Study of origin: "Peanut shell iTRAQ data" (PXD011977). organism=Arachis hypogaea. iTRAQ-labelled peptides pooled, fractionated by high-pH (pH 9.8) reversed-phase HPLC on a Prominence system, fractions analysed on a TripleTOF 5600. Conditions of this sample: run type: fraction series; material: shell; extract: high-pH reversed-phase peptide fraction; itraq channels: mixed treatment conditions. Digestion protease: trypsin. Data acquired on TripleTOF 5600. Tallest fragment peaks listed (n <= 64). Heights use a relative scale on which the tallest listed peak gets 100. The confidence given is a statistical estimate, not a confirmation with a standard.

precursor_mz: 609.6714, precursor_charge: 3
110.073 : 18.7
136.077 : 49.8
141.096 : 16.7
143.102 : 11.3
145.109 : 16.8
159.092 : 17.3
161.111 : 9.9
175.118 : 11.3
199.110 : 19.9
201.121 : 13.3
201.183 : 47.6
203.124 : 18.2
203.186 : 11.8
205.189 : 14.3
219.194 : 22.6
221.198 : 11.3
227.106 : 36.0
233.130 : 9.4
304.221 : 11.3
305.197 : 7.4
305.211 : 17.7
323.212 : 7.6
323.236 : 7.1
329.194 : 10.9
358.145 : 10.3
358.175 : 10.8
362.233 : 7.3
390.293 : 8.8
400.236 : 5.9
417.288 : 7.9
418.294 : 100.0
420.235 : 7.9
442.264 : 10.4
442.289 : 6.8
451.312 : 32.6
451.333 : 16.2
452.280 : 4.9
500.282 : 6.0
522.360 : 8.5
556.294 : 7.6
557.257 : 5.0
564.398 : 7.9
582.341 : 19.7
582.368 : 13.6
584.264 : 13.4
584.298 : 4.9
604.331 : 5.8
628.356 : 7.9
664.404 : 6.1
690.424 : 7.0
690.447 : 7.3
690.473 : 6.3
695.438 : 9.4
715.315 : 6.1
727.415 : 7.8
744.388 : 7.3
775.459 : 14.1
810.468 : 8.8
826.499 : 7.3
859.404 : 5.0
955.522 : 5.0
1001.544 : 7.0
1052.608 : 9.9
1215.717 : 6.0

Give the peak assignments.
451.31 is y1 +K(+304.21), 582.37 is y2 +M, 695.44 is y3 +I, 826.50 is y4 +M, 955.52 is y5 +E, 418.29 is b1 +(+304.21)-L, 775.46 is b4 +PPY, 1001.54 is b6 +PE, 390.29 is a1, 358.18 is internal-PPY, 584.26 is internal-PPYPE, 136.08 is Y immonium, 305.21 is cleaved tag

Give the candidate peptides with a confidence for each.
(+304.21)-LPPYPEMIMK(+304.21)
How sure: 99%

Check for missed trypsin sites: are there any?
It has none.

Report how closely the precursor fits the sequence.
The calculated m/z is 609.6838, so the error is -20.3 ppm.